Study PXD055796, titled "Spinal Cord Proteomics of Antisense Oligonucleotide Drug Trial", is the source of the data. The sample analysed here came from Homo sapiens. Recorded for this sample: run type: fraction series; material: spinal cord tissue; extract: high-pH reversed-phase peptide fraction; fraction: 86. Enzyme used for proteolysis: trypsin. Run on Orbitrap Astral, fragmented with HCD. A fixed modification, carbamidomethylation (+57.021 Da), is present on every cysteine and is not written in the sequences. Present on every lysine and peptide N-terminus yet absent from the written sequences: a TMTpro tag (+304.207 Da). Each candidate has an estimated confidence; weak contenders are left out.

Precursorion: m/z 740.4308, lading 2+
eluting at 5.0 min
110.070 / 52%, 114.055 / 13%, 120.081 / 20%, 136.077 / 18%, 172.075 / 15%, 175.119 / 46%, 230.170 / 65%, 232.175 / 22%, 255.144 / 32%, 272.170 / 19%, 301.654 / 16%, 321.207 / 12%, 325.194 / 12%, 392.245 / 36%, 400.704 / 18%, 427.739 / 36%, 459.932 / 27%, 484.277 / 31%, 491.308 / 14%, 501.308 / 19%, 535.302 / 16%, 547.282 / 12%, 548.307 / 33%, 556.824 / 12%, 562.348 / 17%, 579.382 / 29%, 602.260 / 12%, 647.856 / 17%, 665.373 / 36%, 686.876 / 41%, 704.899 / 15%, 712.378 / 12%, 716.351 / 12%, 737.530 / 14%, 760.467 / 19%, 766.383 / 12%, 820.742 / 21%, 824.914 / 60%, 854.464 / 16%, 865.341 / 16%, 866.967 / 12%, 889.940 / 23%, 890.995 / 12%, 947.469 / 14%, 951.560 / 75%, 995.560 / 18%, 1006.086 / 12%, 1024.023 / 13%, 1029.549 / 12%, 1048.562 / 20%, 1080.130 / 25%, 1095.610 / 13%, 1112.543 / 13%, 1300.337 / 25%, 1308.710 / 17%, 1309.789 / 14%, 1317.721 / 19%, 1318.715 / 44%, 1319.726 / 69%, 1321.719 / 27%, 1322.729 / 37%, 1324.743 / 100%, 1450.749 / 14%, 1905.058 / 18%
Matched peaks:
y1 +R: 175.119
y2 +P: 272.170
y8: 951.560
b1 +S: 392.245
b5: 854.464
b5(2+): 427.739
b6(2+) +L: 484.277
b7 +Q: 1095.610
b7(2+): 548.307
y2-NH3: 255.144
a2: 501.308
Imm-H: 110.070
First choice: SHPDLLQLPR
Confidence in the match: 99%
PTMs: only the fixed ones | Precursor error: -4.0 ppm | Intensity explained: 26% | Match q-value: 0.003 | From protein: Inverted formin-2 (INF2, Q27J81) | Position in protein: 811-820 | Organism: Homo sapiens | Measured neutral mass: 1478.847 Da